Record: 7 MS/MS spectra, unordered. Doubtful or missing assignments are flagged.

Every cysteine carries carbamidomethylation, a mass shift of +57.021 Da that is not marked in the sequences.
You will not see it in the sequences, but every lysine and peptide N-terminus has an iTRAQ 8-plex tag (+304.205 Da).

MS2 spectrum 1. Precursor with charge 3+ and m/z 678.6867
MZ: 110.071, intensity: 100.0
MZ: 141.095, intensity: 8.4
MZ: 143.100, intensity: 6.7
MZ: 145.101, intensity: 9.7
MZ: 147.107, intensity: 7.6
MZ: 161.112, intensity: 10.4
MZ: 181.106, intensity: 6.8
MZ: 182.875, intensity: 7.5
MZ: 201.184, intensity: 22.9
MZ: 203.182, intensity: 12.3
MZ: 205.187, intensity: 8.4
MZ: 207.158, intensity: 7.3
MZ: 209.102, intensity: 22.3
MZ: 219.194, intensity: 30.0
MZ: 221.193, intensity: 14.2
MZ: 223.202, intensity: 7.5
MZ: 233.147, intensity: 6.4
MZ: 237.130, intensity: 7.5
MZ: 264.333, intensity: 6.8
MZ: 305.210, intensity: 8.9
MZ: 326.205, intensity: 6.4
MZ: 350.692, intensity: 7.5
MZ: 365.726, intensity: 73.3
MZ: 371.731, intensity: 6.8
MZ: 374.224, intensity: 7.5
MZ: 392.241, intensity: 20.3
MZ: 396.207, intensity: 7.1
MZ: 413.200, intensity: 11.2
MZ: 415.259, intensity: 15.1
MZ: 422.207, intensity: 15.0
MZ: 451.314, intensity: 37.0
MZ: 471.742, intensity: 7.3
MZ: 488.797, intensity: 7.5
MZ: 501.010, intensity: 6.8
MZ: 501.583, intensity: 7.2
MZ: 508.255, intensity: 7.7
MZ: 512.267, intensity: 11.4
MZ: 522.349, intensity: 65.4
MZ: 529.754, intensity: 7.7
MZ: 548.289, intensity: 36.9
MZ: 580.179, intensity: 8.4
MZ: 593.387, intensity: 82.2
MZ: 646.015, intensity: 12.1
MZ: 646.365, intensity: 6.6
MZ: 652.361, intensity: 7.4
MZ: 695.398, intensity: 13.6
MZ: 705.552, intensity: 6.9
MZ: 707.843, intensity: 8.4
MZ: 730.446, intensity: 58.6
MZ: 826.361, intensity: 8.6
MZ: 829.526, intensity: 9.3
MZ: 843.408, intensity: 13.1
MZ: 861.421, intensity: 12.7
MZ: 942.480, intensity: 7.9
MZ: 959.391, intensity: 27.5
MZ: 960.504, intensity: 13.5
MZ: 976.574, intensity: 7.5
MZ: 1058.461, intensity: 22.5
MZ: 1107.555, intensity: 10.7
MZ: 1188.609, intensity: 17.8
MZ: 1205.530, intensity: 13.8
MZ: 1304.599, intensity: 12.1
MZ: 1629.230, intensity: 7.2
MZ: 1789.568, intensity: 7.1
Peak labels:
immonium H 110.071
internal HA-28 181.106
internal HA 209.102
tag ion 305.210
y4^2 365.726
b1 392.241
internal PTDV 413.200
y5^2 415.259
y1 451.314
y6^2 488.797
y2 522.349
b3-98 548.289
y3 593.387
y9^2 646.365
y4 730.446
b5-18 826.361
b6-98 861.421
b6 959.391
y6 976.574
b7 1058.461
b8-98 1107.555
b8 1205.530
b9 1304.599
Top candidate: SSS(+79.97)PTDVFVHAAK, fair, 80% or SS(+79.97)SPTDVFVHAAK, speculative, 20%
The peaks do not settle the modification site.
From protein: Uncharacterized protein (PTTT1_LOCUS18708, A0A8J9X385)

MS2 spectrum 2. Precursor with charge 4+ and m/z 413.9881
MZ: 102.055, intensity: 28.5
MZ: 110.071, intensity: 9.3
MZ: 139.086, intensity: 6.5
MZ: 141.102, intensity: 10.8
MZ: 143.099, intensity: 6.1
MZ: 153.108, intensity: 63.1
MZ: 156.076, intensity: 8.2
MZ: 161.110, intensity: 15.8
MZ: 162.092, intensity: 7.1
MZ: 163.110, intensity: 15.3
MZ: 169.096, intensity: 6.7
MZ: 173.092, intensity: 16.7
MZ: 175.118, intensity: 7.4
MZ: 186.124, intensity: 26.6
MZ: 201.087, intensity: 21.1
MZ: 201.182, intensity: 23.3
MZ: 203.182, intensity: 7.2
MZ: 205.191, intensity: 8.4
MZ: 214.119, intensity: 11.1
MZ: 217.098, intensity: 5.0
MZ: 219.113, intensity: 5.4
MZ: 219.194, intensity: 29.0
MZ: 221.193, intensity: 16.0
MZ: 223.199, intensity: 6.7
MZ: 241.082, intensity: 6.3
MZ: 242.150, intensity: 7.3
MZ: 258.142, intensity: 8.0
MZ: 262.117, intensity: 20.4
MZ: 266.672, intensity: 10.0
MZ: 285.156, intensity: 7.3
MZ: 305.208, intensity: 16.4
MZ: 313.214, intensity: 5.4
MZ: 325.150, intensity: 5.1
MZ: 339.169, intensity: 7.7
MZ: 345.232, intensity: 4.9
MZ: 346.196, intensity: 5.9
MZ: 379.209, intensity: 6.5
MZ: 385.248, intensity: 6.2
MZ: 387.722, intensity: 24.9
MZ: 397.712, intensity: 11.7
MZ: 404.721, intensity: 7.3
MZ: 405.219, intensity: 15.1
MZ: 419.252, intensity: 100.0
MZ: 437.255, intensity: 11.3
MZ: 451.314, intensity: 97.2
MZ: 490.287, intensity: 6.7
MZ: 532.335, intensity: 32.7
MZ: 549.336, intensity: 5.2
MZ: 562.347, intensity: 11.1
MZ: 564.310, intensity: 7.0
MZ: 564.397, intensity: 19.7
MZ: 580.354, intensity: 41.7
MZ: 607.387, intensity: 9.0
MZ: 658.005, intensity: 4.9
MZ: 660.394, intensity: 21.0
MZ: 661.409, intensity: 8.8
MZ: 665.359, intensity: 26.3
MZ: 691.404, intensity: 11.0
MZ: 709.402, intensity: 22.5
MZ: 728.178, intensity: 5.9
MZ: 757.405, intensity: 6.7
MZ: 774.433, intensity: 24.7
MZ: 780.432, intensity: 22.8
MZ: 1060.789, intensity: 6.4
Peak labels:
immonium E 102.055
tag ion 305.208
y3-18^2 346.196
b1 419.252
y1 451.314
b2 532.335
y2-18 562.347
y2 580.354
b3 660.394
y3 709.402
b4-17 757.405
b4 774.433
y4 780.432
Top candidate: NLQNVAEEK, firm, 99%
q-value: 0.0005 | From protein: Ribosomal protein L15 (PHATR_25714, B5Y502)

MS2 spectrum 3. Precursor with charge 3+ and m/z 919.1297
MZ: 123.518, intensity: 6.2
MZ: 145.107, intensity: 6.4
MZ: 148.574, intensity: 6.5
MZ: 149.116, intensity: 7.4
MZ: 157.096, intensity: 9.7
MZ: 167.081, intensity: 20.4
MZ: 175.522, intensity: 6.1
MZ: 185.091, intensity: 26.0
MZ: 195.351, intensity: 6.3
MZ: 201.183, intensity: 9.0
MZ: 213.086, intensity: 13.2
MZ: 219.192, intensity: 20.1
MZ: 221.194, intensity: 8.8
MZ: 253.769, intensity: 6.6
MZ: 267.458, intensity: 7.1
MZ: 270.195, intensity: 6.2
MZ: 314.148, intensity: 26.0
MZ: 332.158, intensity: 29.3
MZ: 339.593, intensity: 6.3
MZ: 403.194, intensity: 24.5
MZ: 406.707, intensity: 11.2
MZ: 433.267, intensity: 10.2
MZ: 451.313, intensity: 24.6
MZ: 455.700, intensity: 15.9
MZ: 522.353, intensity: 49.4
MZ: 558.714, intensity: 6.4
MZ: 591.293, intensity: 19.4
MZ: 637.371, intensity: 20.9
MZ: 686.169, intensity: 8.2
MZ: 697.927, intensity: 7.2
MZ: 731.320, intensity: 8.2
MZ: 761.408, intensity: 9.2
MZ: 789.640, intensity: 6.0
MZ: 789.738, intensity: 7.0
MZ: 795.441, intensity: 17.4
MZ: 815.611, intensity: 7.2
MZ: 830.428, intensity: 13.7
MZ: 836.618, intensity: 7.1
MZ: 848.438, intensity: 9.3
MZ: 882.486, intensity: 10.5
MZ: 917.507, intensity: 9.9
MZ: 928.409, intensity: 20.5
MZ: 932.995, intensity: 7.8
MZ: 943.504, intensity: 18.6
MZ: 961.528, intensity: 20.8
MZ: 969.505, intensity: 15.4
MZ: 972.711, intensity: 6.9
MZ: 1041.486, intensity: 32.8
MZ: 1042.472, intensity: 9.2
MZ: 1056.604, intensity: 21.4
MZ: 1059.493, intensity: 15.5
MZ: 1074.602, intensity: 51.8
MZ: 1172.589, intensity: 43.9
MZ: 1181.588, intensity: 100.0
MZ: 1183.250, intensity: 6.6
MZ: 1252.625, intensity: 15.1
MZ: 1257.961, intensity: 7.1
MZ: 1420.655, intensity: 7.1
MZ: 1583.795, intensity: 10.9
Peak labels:
internal PS-28 157.096
internal PS-18 167.081
internal PS 185.091
internal PD 213.086
internal PSF-18 314.148
internal PSF 332.158
internal PSFA 403.194
b2 433.267
y1 451.313
y2 522.353
y9^2 591.293
y3 637.371
b6-98 761.408
y5 795.441
b7-98 848.438
y6 882.486
b7-18 928.409
b8-98 961.528
y7 969.505
b8-18 1041.486
b8 1059.493
b9-98 1074.602
b9 1172.589
y9 1181.588
y10 1252.625
y13 1583.795
Top candidate: GAGTS(+79.97)TSILPSFAPDSSSADAK, tentative, 60% or GAGT(+79.97)STSILPSFAPDSSSADAK, speculative, 25% or GAGTST(+79.97)SILPSFAPDSSSADAK, speculative, 10%
The peaks do not settle the modification site.
From protein: GRIP domain-containing protein (PHATRDRAFT_43267, B7FR66)

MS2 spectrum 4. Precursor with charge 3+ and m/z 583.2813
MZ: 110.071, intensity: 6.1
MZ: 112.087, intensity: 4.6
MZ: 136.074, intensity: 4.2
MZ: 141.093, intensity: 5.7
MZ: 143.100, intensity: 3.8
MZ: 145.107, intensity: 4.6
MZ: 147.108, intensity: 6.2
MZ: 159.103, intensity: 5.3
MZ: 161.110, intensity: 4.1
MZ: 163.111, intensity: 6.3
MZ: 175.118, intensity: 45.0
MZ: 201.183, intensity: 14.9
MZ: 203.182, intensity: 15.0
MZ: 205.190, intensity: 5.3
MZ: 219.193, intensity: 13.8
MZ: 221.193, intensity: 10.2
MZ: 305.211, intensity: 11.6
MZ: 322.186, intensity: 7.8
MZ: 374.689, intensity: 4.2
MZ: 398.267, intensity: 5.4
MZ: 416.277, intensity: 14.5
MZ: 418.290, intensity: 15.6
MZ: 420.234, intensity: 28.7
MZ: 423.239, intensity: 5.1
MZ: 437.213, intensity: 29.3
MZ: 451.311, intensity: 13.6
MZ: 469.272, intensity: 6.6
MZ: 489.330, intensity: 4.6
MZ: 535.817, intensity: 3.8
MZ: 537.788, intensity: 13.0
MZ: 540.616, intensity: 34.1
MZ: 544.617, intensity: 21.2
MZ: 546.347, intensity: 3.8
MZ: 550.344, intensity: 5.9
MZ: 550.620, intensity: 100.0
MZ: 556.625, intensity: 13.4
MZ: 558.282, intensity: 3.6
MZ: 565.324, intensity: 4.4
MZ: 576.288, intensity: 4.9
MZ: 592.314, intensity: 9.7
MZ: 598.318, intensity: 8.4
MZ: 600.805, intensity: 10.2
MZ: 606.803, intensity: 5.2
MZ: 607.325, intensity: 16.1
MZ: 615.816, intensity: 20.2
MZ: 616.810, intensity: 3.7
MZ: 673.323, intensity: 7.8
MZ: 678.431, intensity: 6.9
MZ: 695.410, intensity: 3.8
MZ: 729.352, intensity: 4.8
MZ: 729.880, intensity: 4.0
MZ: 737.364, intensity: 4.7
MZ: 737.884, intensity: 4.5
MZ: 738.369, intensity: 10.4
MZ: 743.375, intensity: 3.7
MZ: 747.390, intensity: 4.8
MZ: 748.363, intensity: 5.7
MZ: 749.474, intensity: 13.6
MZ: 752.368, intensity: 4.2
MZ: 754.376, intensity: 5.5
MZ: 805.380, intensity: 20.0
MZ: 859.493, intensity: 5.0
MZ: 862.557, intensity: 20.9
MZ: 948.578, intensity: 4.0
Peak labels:
immonium R-17 112.087
y1 175.118
tag ion 305.211
y6^2 374.689
b1 420.234
b5-98^2 423.239
y3 437.213
y9^2 537.788
p-98^3 550.620
b3-98 576.288
b9-98^2 607.325
y11-98^2 615.816
b11-98^2 738.369
y6 748.363
y7 805.380
Top candidate: DSS(+79.97)LRGPVDFDR, fair, 80% or DS(+79.97)SLRGPVDFDR, speculative, 20%
The peaks do not settle the modification site.
From protein: Uncharacterized protein (PHATRDRAFT_50575, B7GEJ3)

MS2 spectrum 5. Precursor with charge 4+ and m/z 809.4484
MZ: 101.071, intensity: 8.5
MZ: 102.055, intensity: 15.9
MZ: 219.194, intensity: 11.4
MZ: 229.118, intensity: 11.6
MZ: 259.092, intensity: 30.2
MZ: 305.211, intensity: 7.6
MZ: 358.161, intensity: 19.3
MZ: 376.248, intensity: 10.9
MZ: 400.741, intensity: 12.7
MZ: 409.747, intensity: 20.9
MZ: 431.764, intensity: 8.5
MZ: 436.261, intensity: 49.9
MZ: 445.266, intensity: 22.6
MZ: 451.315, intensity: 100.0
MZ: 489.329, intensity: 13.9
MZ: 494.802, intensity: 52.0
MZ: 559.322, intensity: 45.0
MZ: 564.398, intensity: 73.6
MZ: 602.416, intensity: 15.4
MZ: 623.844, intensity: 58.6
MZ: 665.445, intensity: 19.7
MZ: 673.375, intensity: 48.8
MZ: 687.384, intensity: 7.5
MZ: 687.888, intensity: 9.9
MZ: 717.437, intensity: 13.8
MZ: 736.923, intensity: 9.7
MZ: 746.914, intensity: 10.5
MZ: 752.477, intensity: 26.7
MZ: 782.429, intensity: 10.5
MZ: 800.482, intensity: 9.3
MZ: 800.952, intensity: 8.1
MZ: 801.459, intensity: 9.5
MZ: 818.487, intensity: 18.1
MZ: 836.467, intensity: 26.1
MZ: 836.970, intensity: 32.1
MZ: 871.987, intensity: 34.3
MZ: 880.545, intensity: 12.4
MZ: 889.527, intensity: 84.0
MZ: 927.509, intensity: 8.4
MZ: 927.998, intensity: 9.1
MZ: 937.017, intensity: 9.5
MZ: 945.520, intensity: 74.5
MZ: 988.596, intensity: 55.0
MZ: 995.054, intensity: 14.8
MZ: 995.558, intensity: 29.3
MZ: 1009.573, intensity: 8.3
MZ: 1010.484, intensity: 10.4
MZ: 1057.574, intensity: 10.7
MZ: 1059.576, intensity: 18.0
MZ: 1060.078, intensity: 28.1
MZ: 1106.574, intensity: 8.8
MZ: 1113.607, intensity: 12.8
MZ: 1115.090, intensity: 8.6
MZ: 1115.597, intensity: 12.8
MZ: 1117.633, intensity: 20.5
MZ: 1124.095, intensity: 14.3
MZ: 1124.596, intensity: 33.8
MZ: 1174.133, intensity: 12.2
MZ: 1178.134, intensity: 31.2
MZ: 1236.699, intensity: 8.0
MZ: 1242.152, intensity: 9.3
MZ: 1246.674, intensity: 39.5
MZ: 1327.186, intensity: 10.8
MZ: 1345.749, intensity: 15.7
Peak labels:
immonium Q 101.071
immonium E 102.055
internal LD 229.118
internal EE 259.092
tag ion 305.211
internal VEE 358.161
b1 376.248
y5-18^2 431.764
y1 451.315
b2 489.329
y2 564.398
b3 602.416
y3 665.445
y9^2 687.384
y9^2 isotope 687.888
b4 717.437
y10^2 736.923
y4 752.477
b5-18 800.482
y11^2 800.952
y11^2 isotope 801.459
b5 818.487
y12^2 836.467
y12^2 isotope 836.970
y13^2 871.987
y5 880.545
b6 889.527
y14-17^2 937.017
y14^2 945.520
b7 988.596
y15^2 995.054
y15^2 isotope 995.558
y6 1009.573
y16^2 1059.576
y16^2 isotope 1060.078
b18^2 1113.607
y17-18^2 1115.090
y17-17^2 1115.597
b8 1117.633
y17^2 1124.095
y17^2 isotope 1124.596
b19^2 1178.134
y8 1236.699
b20^2 1242.152
b9 1246.674
b22-18^2 1327.186
b10 1345.749
Top candidate: ALLDTAVEEVFAAQVHNLEQSTLK, firm, 99%
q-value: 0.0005 | From protein: Uncharacterized protein (PHATRDRAFT_45935, B7FZ76)

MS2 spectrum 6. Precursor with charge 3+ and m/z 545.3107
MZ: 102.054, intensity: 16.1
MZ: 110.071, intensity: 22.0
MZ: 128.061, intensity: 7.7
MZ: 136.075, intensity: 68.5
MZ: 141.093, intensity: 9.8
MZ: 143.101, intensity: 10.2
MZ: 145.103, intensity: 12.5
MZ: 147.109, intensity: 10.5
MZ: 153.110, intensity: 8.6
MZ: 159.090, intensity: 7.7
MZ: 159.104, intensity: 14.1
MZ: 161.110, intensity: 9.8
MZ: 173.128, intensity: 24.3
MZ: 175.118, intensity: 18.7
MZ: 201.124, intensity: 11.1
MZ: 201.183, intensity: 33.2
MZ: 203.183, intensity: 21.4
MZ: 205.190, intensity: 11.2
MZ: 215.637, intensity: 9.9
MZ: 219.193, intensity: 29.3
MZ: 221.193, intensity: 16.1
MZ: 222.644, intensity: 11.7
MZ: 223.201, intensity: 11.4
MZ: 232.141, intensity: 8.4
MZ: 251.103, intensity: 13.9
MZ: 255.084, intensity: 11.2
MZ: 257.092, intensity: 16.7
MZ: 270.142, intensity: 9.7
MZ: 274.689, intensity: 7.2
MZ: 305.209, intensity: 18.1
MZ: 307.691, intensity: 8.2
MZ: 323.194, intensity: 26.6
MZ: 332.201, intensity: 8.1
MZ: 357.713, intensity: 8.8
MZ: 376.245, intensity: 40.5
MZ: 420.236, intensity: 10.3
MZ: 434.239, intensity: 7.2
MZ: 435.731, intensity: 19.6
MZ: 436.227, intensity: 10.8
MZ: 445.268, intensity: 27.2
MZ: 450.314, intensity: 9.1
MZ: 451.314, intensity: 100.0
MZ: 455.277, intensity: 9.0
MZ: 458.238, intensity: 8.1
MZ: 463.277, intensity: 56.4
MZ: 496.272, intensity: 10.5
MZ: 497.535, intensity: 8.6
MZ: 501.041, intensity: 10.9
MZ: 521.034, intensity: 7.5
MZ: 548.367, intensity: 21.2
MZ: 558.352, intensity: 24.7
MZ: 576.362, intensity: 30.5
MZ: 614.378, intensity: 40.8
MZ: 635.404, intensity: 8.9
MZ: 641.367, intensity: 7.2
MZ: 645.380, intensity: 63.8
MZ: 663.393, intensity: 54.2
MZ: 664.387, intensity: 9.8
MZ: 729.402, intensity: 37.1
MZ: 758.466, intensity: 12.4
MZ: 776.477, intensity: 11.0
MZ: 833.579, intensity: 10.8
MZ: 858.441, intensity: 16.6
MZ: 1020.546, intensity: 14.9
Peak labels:
immonium E 102.054
immonium Y 136.075
tag ion 305.209
y2^2 307.691
b1 376.245
b2-18 445.268
y1 451.314
b2 463.277
a3 548.367
b3-18 558.352
b3 576.362
y2 614.378
b4-18 645.380
b4 663.393
y3 729.402
b5-18 758.466
b5 776.477
y4 858.441
b7 1020.546
Top candidate: ASISLEDYK, firm, 99%
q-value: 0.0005 | From protein: acetate--CoA ligase (PTTT1_LOCUS20508, A0A8J9T2C2)

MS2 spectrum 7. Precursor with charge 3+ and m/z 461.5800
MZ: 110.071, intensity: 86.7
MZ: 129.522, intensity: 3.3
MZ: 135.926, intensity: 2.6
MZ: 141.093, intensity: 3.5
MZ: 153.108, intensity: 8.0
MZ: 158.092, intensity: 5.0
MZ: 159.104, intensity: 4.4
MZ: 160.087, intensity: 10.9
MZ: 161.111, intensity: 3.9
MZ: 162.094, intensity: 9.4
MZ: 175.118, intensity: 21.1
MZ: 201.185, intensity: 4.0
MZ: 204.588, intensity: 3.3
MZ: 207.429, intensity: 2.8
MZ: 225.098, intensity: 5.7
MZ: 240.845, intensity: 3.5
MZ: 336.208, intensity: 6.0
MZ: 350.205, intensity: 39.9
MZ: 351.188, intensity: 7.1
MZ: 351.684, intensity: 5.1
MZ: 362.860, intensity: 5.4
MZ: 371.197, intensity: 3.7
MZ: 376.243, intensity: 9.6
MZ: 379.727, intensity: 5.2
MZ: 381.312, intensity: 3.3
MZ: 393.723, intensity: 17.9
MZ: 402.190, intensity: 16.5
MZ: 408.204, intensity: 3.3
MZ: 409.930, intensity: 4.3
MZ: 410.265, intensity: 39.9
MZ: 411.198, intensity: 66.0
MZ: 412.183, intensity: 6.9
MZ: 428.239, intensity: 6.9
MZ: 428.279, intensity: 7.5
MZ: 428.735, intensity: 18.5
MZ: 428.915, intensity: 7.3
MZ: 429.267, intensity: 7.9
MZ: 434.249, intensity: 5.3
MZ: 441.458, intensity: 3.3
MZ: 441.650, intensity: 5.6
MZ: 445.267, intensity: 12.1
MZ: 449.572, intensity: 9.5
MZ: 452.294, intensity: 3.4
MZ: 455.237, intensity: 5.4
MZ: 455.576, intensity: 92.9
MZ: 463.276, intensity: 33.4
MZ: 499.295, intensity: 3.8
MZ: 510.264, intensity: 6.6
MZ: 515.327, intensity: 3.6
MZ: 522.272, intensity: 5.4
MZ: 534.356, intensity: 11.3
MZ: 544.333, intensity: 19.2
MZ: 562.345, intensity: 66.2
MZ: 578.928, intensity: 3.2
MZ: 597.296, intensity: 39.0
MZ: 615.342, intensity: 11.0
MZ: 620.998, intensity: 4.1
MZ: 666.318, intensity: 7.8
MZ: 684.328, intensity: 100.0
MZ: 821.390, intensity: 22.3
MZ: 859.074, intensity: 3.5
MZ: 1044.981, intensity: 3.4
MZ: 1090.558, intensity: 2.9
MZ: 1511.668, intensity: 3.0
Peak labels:
immonium H 110.071
y1-17 158.092
y1 175.118
internal HS 225.098
b4^2 350.205
b1 376.243
b5^2 393.723
y7-18^2 402.190
y7^2 411.198
b6-18^2 428.239
b2-18 445.267
p-18^3 455.576
b2 463.276
y4 510.264
b8-18^2 522.272
a3 534.356
b3-18 544.333
b3 562.345
y5 597.296
y6-18 666.318
y6 684.328
y7 821.390
Top candidate: ASVHSSSTFR, firm, 99%
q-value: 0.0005 | From protein: VWFA domain-containing protein (PHATRDRAFT_54892, B7G6X2)

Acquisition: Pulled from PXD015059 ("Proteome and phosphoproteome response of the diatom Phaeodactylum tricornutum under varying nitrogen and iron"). Sampled organism(s): Phaeodactylum tricornutum. The protein sample was treated with trypsin for digestion. Instrument of acquisition: LTQ Orbitrap Velos.